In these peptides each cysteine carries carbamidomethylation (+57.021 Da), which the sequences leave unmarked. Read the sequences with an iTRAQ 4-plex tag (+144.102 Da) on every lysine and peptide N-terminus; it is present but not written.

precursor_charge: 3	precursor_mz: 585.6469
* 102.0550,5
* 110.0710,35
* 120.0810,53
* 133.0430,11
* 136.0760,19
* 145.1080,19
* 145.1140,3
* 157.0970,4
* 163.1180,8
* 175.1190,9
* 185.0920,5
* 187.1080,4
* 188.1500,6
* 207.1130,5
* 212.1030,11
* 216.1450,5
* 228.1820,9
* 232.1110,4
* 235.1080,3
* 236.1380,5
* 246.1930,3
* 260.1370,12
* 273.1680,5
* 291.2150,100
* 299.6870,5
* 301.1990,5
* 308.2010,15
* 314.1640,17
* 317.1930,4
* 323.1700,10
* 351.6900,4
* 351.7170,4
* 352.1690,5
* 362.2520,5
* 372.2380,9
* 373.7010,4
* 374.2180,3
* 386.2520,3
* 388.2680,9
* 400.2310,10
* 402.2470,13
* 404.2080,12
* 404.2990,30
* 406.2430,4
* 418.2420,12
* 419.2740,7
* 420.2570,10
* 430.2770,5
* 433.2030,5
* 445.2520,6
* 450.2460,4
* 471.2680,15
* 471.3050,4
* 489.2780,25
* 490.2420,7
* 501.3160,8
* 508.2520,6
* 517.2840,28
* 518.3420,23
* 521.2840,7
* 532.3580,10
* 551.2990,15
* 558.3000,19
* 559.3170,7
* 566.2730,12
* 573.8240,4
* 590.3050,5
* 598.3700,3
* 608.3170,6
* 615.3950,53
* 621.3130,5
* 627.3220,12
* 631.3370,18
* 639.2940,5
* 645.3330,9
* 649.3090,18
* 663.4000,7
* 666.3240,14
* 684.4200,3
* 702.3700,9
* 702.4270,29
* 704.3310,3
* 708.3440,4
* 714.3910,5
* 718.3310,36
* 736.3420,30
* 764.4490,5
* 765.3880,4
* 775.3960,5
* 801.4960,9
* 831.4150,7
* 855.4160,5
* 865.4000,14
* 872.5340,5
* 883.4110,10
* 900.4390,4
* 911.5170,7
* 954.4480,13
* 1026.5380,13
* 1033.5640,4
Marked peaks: y1 +K (291.2150) | y2 +L (404.2990) | y3 +N (518.3420) | y4 +P (615.3950) | y4++ (308.2010) | y5 +S (702.4270) | y5++ (351.7170) | y6 +V (801.4960) | y7 +A (872.5340) | b1 +A (216.1450) | b2 +T (317.1930) | b3 +T (418.2420) | b4 +A (489.2780) | b5 +C (649.3090) | b6 +S (736.3420) | b7 +F (883.4110) | b8 +A (954.4480) | y3-NH3 (501.3160) | y4-NH3 (598.3700) | y4-NH3++ (299.6870) | y5-H2O (684.4200) | b3-H2O (400.2310) | b4-H2O (471.2680) | b6-H2O (718.3310) | b7-H2O (865.4000) | a1 (188.1500) | a5 (621.3130) | a6 (708.3440) | a7 (855.4160) | int(SP-CO) (157.0970) | int(SP) (185.0920) | int(VS) (187.1080) | int(SF-CO) (207.1130) | int(PN) (212.1030) | int(SF) (235.1080) | Imm-F (120.0810) | Imm-C(cam) (133.0430) | intact tag (145.1080)
Interpretation: ATTACSFAVSPNLK, probability 99%
PTMs: only the fixed ones
Calculated mass: 1753.9276 Da
Mass error: -5.0 ppm
Share of listed intensity explained: 54%
Cleavages seen: 13 of 13
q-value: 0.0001
Neutral mass: 1753.919 Da
Residues the ladder does not order: none

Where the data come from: The analysed material came from Mus musculus. Recorded for this sample: material: sperm; itraq mix: Cmtm4 knockout and wild type. The enzyme used for digestion was trypsin. Spectrometer: Q Exactive.